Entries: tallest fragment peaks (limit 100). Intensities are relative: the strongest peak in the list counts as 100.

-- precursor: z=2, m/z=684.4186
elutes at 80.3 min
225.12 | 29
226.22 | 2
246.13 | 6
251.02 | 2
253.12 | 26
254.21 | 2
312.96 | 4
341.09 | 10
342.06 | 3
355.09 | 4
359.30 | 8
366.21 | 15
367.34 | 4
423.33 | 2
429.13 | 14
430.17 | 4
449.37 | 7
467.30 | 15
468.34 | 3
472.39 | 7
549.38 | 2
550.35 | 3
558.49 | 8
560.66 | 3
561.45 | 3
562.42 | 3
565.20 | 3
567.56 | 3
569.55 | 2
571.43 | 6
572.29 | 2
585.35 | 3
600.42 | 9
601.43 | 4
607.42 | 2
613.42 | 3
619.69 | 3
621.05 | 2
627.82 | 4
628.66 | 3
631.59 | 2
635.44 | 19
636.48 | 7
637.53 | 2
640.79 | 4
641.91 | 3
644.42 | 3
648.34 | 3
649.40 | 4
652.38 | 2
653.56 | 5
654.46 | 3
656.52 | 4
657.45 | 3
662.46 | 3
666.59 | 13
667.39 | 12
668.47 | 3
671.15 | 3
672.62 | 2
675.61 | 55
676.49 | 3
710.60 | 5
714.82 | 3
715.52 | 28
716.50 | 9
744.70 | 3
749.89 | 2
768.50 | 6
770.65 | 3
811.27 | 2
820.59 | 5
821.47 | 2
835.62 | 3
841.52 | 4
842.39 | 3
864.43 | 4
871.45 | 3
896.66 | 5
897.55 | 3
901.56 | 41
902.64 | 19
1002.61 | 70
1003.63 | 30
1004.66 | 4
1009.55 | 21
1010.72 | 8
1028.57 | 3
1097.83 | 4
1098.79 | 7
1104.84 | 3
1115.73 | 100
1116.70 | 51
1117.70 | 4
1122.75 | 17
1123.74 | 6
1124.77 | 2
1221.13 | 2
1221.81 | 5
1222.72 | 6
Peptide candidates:
* [Delta:H(2)C(2)]-LILTWDQLIVK | 80%
Observed mass: 1366.823 Da
Peak annotations: 1115.73 = y9, 1002.61 = y8, 675.61 = prec-18(2+), 1116.70 = y9 M+1, 901.56 = y7, 1003.63 = y8 M+1, 225.12 = a2, 715.52 = y6, 253.12 = b2, 1009.55 = b8, 635.44 = b5-18, 902.64 = y7 M+1, 1122.75 = b9, 366.21 = b3, 467.30 = b4, 341.09 = y3-18, 600.42 = y5, 716.50 = y6 M+1, 558.49 = y9(2+), 1010.72 = b8 M+1, 359.30 = y3, 472.39 = y4, 449.37 = b4-18, 636.48 = b5-18 M+1, 1123.74 = b9 M+1, 246.13 = y2, 768.50 = b6, 1221.81 = b10, 896.66 = b7, 653.56 = b5, 367.34 = b3 M+1, 601.43 = y5 M+1, 468.34 = b4 M+1, 897.55 = b7 M+1

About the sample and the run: Material from Bacillus subtilis subsp. subtilis str. 168 was analysed. Conditions of this sample: strain: 168 trp+; material: cells (intracellular proteins); extract: Lys-C digest; method: LTQ Orbitrap Elite, CID. Note that fragmentation was by CID. The fragment scans are low resolution (about ±0.5 m/z).